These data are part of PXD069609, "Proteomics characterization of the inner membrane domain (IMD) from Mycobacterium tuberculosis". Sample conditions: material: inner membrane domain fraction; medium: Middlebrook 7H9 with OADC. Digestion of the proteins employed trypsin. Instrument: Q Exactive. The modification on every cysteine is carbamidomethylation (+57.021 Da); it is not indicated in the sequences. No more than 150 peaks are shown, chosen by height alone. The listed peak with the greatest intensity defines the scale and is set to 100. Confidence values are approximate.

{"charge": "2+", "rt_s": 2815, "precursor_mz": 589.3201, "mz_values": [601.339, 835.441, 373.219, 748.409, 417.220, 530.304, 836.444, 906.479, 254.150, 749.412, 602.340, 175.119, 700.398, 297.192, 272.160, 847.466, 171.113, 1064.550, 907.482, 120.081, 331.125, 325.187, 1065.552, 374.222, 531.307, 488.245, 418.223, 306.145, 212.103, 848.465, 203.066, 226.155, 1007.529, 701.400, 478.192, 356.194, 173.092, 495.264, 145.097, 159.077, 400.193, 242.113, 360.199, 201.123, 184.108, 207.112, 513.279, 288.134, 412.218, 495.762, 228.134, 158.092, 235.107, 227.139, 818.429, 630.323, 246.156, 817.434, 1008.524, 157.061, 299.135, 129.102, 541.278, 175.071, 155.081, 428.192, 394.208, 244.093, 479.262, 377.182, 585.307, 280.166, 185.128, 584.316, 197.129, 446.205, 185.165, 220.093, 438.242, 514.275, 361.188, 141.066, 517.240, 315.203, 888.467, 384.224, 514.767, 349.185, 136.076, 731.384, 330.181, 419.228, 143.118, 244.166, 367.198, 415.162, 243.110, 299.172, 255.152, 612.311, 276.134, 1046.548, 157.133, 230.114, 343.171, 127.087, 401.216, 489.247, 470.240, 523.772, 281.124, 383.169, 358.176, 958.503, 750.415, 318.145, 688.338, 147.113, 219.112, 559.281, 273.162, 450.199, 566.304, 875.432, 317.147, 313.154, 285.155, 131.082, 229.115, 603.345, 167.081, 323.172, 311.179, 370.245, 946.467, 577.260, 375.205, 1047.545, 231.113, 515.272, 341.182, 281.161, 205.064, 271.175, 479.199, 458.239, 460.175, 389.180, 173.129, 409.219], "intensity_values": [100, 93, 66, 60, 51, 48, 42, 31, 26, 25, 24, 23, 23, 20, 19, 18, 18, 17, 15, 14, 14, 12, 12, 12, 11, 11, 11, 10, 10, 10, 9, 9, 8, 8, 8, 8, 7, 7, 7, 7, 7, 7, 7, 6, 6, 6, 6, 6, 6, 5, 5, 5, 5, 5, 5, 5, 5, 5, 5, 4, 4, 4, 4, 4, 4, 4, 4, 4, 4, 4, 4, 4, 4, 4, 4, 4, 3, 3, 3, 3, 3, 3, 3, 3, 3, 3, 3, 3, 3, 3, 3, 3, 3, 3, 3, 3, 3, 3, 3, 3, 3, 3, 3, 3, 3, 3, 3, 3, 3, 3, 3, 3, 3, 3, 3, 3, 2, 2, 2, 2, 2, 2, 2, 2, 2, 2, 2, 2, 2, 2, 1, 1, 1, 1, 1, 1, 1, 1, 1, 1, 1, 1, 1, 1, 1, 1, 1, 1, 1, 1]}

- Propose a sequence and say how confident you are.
  LGTASFALGNAR 0.99

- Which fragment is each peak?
  601.34	y6
835.44	y8
748.41	y7
417.22	y4
530.30	y5
836.44	y8 M+1
906.48	y9
254.15	b3-H2O
749.41	y7 M+1
602.34	y6 M+1
175.12	y1
272.16	b3
171.11	b2
1064.55	y11
907.48	y9 M+1
120.08	immonium F
325.19	b4-H2O
1065.55	y11 M+1
531.31	y5 M+1
418.22	y4 M+1
306.15	internal ASF
212.10	internal GTA-H2O
1007.53	y10
356.19	internal ALGN
173.09	internal TA
495.26	y10-H2O^2
145.10	internal TA-CO
159.08	internal GT
400.19	y4-NH3
360.20	y3
207.11	internal SF-CO
513.28	y5-NH3
288.13	internal ASF-H2O
412.22	b5-H2O
495.76	y10-H2O^2 M+1
158.09	y1-NH3
235.11	internal SF
818.43	y8-H2O M+1
630.32	b7-H2O
246.16	y2
817.43	y8-H2O
1008.52	y10 M+1
155.08	internal TA-H2O
377.18	internal ASFA
185.13	internal AL
584.32	y6-NH3
514.28	y5-NH3 M+1
141.07	internal GT-H2O
888.47	y9-H2O
731.38	y7-NH3
419.23	internal SFAL
143.12	a2
244.17	a3
243.11	internal GNA
255.15	b3-H2O M+1
157.13	internal AL-CO
230.11	internal GTA
343.17	y3-NH3
523.77	y11-H2O^2
750.42	y7 M+2
219.11	internal FA
273.16	b3 M+1
317.15	internal GTAS
285.16	internal LGN
131.08	internal GT-CO
603.35	y6 M+2
515.27	y5-NH3 M+2
409.22	y8-H2O^2

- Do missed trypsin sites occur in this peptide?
  No, none.